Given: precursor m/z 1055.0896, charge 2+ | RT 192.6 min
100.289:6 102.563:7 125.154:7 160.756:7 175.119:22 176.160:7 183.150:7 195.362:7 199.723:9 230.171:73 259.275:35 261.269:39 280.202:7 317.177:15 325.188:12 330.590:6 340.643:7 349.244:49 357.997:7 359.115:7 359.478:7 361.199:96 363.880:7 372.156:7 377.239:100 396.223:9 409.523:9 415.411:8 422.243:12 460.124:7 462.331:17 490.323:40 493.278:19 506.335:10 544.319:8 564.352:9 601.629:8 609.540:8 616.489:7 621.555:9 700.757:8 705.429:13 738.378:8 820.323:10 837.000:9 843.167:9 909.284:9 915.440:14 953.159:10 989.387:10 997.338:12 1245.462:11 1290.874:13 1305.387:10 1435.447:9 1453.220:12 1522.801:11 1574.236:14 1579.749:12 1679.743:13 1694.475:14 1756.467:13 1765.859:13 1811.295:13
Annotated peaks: y1 at 175.12, whole tag at 230.17, internal PLN at 325.19, a1 at 349.24, y2 at 361.20, b1 at 377.24, internal PLNA at 396.22, internal PPLN at 422.24, a2 at 462.33, b2 at 490.32, internal PPLNA at 493.28, y7 at 915.44, y13 at 1522.80
What it could be:
1. [TMT6plex]-FLPPLNAVLPENVDWR (prob. 90%)
Mods: a TMT 6/10/11-plex tag on the N-terminus
Chemical formula: C97[13C]4H154N23[15N]O25
Calculated monoisotopic mass: 2108.1622 Da
Precursor mass error: +1.2 ppm
Precursor neutral mass: 2108.165 Da
Residues the ladder does not order: P4-L9, P10-D14

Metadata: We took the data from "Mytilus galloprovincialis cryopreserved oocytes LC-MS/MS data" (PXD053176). Organism of origin: Mytilus galloprovincialis. The sample: material: oocytes; multiplexed conditions: seawater control, DMSO 1.5 M, ethylene glycol 1.5 M, each cryoprotectant with flash freezing or monitored slow freezing; fraction: 7. Peptides were generated by digestion with trypsin. The experiment used LTQ Orbitrap Elite as its mass spectrometer.